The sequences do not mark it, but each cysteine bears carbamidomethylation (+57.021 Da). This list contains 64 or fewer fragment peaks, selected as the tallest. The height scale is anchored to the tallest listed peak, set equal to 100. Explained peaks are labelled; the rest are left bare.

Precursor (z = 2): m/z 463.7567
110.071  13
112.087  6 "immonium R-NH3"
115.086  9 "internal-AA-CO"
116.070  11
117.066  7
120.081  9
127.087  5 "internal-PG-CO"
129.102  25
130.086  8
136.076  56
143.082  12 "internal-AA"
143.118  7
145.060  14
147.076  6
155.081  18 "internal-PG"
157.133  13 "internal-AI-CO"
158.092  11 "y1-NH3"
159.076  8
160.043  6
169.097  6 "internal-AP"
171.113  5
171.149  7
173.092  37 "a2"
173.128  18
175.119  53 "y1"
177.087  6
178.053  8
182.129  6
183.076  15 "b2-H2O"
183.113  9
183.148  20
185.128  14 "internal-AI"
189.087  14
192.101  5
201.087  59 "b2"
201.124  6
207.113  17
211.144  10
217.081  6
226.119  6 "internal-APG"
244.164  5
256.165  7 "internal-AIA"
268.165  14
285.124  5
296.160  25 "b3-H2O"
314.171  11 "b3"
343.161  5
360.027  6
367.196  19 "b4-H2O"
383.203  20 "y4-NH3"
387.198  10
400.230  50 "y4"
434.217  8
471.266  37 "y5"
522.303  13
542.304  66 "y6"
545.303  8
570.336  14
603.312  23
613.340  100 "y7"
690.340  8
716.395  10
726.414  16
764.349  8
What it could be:
1. EAIAAAPGAR (0.99)
Chemical formula: C39H67N13O13; Calculated monoisotopic mass: 925.4981 Da; Error: +0.8 ppm; Matched intensity: 56%; Bonds covered: 6 of 9; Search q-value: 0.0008; Protein match: Aspartate-semialdehyde dehydrogenase (asd, Q31M41); Location: 271-280; Taxon: Synechococcus elongatus; Precursor neutral mass: 925.499 Da

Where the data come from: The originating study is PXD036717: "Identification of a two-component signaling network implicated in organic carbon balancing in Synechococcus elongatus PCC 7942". In terms of species, the sample is from Synechococcus elongatus PCC 7942 = FACHB-805. Recorded for this sample: strain: PCC 7942; material: cells; genotype: sucrose export strain (CscB-SPS); extract: streptavidin-enriched biotinylated proteins; comparison: ManS-APEX2 bait versus parent strain without fusion. Proteins were proteolysed with trypsin. Instrument of acquisition: Q Exactive. The peak lists were processed by MaxQuant, which moves fragments of known charge to their 1+ m/z.